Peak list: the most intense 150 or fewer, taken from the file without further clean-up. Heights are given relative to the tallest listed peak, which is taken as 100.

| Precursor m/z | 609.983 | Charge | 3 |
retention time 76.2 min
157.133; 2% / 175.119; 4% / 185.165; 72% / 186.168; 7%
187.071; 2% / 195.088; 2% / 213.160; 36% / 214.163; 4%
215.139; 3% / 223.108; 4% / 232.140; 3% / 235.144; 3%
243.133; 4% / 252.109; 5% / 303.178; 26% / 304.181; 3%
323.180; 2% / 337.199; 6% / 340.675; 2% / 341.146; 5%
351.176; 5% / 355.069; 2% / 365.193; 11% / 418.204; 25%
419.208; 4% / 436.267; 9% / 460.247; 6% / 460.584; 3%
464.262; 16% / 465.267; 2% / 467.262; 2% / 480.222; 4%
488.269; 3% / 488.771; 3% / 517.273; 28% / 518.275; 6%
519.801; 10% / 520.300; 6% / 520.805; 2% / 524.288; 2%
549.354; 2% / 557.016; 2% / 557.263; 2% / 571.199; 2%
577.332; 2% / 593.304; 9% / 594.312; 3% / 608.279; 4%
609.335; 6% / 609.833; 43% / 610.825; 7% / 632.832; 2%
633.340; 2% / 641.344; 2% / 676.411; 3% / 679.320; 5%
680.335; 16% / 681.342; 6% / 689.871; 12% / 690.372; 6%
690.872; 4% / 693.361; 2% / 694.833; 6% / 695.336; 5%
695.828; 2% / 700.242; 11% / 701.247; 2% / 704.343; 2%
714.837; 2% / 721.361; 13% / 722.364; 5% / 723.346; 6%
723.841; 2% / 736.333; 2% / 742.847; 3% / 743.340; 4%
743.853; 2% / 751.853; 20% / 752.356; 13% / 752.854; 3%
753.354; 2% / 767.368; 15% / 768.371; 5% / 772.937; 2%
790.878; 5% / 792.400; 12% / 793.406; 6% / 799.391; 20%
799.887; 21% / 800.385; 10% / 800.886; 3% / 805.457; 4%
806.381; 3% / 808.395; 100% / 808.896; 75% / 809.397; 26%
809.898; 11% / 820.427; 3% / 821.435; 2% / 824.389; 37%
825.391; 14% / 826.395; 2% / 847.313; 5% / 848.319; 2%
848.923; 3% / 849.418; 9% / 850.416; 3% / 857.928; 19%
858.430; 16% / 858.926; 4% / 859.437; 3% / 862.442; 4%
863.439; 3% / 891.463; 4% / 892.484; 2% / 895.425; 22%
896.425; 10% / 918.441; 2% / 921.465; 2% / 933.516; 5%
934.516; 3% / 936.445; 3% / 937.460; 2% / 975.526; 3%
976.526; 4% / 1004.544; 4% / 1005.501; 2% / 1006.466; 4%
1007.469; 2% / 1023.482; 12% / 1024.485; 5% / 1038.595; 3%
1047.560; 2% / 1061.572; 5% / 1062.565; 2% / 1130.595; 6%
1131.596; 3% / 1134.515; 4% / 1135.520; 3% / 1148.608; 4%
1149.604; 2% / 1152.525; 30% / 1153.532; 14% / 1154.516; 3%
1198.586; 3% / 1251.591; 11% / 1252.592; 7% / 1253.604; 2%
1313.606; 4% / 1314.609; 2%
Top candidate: IVLGGHVEQAGSYVDAGR
Match probability: 0.99
Other contenders: nothing close
Mods: none; Elemental formula: C79H126N24O26; Bonds covered: 17 of 17; Taxon: Enterocloster citroniae; Order not fixed by the main ion series: none
Labelled peaks: 175.119 y1, 232.140 y2, 303.178 y3, 418.204 y4, 517.273 y5, 680.335 y6, 340.675 y6²⁺, 767.368 y7, 824.389 y8, 895.425 y9, 1023.482 y10, 1152.525 y11, 1251.591 y12, 694.833 y13²⁺, 723.346 y14²⁺, 751.853 y15²⁺, 808.395 y16²⁺, 857.928 y17²⁺, 213.160 b2, 676.411 b7, 805.457 b8, 933.516 b9, 467.262 b9²⁺, 1004.544 b10, 1061.572 b11, 1148.608 b12, 806.381 y8-H2O, 1006.466 y10-NH3, 1134.515 y11-H2O, 742.847 y15-H2O²⁺, 743.340 y15-NH3²⁺, 799.391 y16-H2O²⁺, 848.923 y17-H2O²⁺, 849.418 y17-NH3²⁺, 1130.595 b12-H2O, 185.165 a2, 187.071 internal DA, 195.088 internal GH, 252.109 internal GGH, 351.176 internal GGHV, 365.193 internal LGGH, 186.168 a2+i, 214.163 b2+i, 304.181 y3+i, 419.208 y4+i, 518.275 y5+i, 681.342 y6+i, 695.336 y13²⁺+i, 752.356 y15²⁺+i, 752.854 y15²⁺+2i, 753.354 y15²⁺+3i, 768.371 y7+i, 799.887 y16-H2O²⁺+i, 800.385 y16-H2O²⁺+2i, 800.886 y16-H2O²⁺+3i, 808.896 y16²⁺+i, 809.397 y16²⁺+2i, 809.898 y16²⁺+3i, 825.391 y8+i, 826.395 y8+2i, 858.430 y17²⁺+i, 858.926 y17²⁺+2i, 896.425 y9+i, 934.516 b9+i, 1007.469 y10-NH3+i, 1024.485 y10+i, 1131.596 b12-H2O+i, 1135.520 y11-H2O+i, 1149.604 b12+i, 1153.532 y11+i, 1252.592 y12+i, 1253.604 y12+2i

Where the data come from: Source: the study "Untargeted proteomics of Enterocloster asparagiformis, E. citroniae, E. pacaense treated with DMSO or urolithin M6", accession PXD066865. Conditions of this sample: material: cell lysate; treatment: vehicle (DMSO); time: 4 h. The protease here was trypsin. Measured on Orbitrap Fusion.